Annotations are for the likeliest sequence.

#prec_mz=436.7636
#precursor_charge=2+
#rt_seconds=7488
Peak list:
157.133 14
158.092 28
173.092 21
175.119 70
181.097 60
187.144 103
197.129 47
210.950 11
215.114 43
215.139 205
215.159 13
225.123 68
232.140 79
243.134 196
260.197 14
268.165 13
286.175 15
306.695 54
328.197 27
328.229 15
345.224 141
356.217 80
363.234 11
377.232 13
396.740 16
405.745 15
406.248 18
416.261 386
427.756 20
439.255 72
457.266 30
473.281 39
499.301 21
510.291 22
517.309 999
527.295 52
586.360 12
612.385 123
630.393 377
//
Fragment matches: 175.12 is y1 +R; 232.14 is y2 +G; 345.22 is y3 +I; 416.26 is y4 +A; 517.31 is y5 +T; 630.39 is y6 +L; 243.13 is b2 +[+27.9949]-TI; 356.22 is b3 +L; 457.27 is b4 +T; 158.09 is y1-NH3; 215.11 is y2-NH3; 328.20 is y3-NH3; 499.30 is y5-H2O; 612.39 is y6-H2O; 306.70 is y6-H2O^2; 363.23 is y7-H2O^2; 225.12 is b2-H2O; 439.26 is b4-H2O; 510.29 is b5-H2O; 215.14 is a2; 427.76 is precursor-H2O^2; 173.09 is internal TA; 268.17 is internal LTA-H2O; 286.18 is internal LTA
Putative peptide: [+27.9949]-TILTAIGR
Probability: 0.90
Theoretical neutral mass: 871.5127 Da; Intensity explained: 88%; Cleavages seen: 6 of 7

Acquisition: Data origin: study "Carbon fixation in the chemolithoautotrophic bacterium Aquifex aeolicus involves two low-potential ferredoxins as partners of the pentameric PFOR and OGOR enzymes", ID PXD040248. The sample was sourced from Aquifex aeolicus. Conditions of this sample: strain: VF5; material: cells; medium: SME mineral medium with thiosulfate under H2/CO2; time: late exponential phase; extract: total protein extract (5% SDS), S-Trap digestion. The protease used was trypsin. Spectra from Q Exactive, fragmentation method HCD.